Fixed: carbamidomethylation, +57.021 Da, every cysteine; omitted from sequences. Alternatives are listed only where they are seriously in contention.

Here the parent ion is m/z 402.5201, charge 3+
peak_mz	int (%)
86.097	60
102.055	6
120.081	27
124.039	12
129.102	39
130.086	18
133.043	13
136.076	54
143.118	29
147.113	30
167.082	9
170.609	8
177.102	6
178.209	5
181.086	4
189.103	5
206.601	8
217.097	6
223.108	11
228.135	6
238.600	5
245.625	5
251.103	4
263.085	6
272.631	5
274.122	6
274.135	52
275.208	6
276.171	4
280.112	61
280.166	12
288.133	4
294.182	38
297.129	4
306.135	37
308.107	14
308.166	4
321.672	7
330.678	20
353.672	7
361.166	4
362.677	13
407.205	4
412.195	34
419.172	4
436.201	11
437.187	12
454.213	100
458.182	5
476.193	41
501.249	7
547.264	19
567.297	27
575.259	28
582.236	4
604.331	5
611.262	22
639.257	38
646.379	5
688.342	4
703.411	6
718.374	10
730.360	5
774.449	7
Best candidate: GM(ox)RDYICFK
Probability correct: 99%
Precursor mass error: +1.3 ppm; Backbone bonds with an ion: 7 of 8
Interpreted peaks: 147.113 [y1], 294.182 [y2], 454.213 [y3], 567.297 [y4], 730.360 [y5], 501.249 [y7²⁺], 361.166 [b3], 181.086 [b3²⁺], 476.193 [b4], 238.600 [b4²⁺], 639.257 [b5], 129.102 [y1-H2O], 130.086 [y1-NH3], 276.171 [y2-H2O], 436.201 [y3-H2O], 437.187 [y3-NH3], 412.195 [b4-CH4SO], 458.182 [b4-H2O], 575.259 [b5-CH4SO], 688.342 [b6-CH4SO], 611.262 [a5], 274.122 [int(IC)], 280.112 [int(CF-CO)], 308.107 [int(CF)], 419.172 [int(M(ox)RD)], 582.236 [int(M(ox)RDY)], 86.097 [imm. L/I], 120.081 [imm. F], 133.043 [imm. C(cam)], 136.076 [imm. Y]

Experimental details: This one is from Borreliella burgdorferi. Experimental condition: run type: fraction series; strain: B31-5A4; extract: total proteome, high pH reversed-phase fractionation; fraction: fraction 13.